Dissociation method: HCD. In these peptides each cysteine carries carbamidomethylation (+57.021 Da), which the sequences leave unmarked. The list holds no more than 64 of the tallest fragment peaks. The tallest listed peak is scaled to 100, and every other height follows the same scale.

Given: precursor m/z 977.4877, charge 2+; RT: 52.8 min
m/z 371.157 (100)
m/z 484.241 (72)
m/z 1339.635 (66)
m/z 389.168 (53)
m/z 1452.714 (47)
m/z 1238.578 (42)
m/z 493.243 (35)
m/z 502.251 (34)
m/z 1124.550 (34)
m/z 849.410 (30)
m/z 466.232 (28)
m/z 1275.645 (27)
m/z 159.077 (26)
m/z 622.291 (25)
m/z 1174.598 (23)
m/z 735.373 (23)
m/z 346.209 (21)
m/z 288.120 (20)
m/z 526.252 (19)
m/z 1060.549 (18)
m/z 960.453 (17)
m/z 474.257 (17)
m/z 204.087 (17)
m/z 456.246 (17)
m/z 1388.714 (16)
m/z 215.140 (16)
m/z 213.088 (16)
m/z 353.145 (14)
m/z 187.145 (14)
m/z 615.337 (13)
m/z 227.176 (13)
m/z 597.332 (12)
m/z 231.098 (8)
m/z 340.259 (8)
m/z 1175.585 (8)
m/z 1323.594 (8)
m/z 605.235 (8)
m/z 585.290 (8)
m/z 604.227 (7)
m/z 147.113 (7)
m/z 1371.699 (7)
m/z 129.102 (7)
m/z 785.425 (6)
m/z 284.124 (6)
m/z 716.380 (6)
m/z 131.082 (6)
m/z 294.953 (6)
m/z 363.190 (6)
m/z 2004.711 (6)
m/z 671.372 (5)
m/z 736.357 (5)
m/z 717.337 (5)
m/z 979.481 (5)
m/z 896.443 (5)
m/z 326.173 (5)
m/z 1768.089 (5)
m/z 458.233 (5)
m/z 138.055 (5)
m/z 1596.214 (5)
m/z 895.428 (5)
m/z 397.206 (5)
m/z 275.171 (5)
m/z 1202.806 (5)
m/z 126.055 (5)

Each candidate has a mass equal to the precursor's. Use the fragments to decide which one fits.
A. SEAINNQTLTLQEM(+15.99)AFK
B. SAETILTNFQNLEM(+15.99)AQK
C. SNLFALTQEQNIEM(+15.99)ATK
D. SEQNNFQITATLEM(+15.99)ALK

B, that is, SAETILTNFQNLEM(+15.99)AQK. How many b and y ions does each candidate match? 2 for A, 17 for B, 2 for C and 1 for D.

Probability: 99%
Marked peaks:
m/z 147.113: y1
m/z 275.171: y2
m/z 346.209: y3
m/z 493.243: y4
m/z 622.291: y5
m/z 735.373: y6
m/z 849.410: y7
m/z 1124.550: y9
m/z 1238.578: y10
m/z 1339.635: y11
m/z 1452.714: y12
m/z 159.077: b2
m/z 288.120: b3
m/z 389.168: b4
m/z 502.251: b5
m/z 615.337: b6
m/z 716.380: b7
m/z 129.102: y1-H2O
m/z 671.372: y6-CH4SO
m/z 1060.549: y9-CH4SO
m/z 1388.714: y12-CH4SO
m/z 371.157: b4-H2O
m/z 484.241: b5-H2O
m/z 597.332: b6-H2O
m/z 131.082: a2
m/z 474.257: a5
m/z 187.145: internal-TI-CO
m/z 213.088: internal-ET-H2O
m/z 215.140: internal-TI
m/z 227.176: internal-IL
m/z 231.098: internal-ET